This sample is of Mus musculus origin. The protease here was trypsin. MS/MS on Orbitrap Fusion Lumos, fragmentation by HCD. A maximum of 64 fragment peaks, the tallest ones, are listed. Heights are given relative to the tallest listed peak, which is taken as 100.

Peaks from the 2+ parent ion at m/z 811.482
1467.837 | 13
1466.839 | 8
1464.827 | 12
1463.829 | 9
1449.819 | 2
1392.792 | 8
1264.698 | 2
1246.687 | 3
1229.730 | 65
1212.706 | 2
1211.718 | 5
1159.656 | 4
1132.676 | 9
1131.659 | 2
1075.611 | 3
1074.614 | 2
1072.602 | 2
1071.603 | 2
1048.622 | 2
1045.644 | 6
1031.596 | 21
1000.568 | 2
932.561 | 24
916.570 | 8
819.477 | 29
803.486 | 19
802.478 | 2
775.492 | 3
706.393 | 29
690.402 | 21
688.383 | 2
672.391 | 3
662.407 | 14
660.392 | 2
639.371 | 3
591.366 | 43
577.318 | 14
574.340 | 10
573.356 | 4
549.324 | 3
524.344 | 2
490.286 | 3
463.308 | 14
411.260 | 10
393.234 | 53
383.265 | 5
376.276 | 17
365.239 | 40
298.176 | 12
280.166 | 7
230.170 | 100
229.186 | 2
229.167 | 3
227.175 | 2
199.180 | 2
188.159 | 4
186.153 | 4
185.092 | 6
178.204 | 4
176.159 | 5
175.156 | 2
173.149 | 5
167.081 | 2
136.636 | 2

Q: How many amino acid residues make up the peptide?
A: Residues: 10.

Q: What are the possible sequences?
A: [TMT6plex]-YPSIIIDQSK[TMT6plex], 0.99

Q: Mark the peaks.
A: {"cleaved tag": 230.17, "y9": 1229.73, "b1": 393.23, "y3": 591.37, "a1": 365.24, "y4": 706.39, "y5": 819.48, "y6": 932.56, "b7": 1031.60, "b4": 690.40, "b5": 803.49, "y1": 376.28, "y2": 463.31, "b3": 577.32, "a4": 662.41, "internal PSI": 298.18, "y3-NH3": 574.34, "internal PSII": 411.26, "y8": 1132.68, "b6": 916.57, "internal PSI-H2O": 280.17, "y7": 1045.64, "internal PS": 185.09, "y9-H2O": 1211.72, "b8": 1159.66, "y3-H2O": 573.36, "internal PSIIID": 639.37, "a3": 549.32, "a5": 775.49, "b2": 490.29, "b4-H2O": 672.39, "b9": 1246.69, "internal PS-H2O": 167.08, "prec-H2O^2+": 802.48, "internal PSIII": 524.34, "internal II-CO": 199.18, "internal II": 227.18, "y4-H2O": 688.38, "y9-NH3": 1212.71, "a8": 1131.66}

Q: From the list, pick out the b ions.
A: b1, b2, b3, b4, b5, b6, b7, b8 and b9.